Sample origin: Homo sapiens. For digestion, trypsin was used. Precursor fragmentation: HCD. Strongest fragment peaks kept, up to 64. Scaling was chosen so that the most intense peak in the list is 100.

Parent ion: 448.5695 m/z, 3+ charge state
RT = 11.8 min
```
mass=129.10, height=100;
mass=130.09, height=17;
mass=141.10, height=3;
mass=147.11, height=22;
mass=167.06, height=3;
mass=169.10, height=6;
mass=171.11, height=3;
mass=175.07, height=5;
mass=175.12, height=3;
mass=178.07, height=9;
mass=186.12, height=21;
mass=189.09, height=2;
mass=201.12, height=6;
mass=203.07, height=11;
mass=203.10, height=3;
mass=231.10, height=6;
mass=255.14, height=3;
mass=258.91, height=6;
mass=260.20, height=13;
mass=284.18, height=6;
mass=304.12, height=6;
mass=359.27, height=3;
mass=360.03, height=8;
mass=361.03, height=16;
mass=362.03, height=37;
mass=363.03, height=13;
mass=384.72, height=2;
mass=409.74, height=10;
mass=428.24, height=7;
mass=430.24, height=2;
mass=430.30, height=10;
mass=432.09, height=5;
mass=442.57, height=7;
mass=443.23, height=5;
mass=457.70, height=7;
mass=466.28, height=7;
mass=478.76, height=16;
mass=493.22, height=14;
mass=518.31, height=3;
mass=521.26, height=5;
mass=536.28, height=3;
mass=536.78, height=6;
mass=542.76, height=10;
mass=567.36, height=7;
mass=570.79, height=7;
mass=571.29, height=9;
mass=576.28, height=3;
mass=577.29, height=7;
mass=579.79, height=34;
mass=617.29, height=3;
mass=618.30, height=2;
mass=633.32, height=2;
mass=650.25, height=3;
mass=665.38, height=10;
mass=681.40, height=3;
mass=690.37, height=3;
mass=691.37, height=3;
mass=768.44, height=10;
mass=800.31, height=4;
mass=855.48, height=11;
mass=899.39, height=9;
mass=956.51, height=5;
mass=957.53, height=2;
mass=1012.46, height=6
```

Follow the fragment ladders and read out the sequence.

The 3+ precursor ion, m/z 448.5695, has neutral mass 1342.687 Da.

y series read C-terminus first; origin at water plus a proton (19.018):
y1 147.11: +128.09 = K
y2 260.20: +113.09 = L/I
y3 359.27: +99.07 = V
y4 430.30: +71.03 = A
y5 567.36: +137.06 = H
y6 681.40: +114.04 = N
y7 768.44: +87.04 = S
y8 855.48: +87.04 = S
y9 956.51: +101.03 = T
What is left from the last y ion to MH+: 387.18 = unidentified residues

These steps get as far as [gap 387.18]TSSNHAVLK, leaving the gaps open. I and L are not distinguished.

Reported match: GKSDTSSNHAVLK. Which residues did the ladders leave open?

- GKSD: calculated 387.175, observed 387.18
Its calculated mass is 1342.684 Da, and the precursor gives 1342.687.

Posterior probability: 0.99
Fragment annotation:
129.10  y_1-H2O
130.09  y_1-NH3
147.11  y_1
169.10  b_2-NH3
171.11  internal-AV
175.07  internal-SS
186.12  b_2
189.09  internal-TS
203.07  internal-SD
255.14  b_3-H2O
260.20  y_2
284.18  y_5^2+
304.12  internal-SDT
359.27  y_3
384.72  y_7^2+
428.24  y_8^2+
430.30  y_4
442.57  parent-H2O^3+
457.70  b_9^2+
478.76  y_9^2+
493.22  b_10^2+
536.28  y_10^2+
542.76  b_11^2+
567.36  y_5
570.79  y_11-H2O^2+
571.29  y_11-NH3^2+
579.79  y_11^2+
681.40  y_6
768.44  y_7
855.48  y_8
956.51  y_9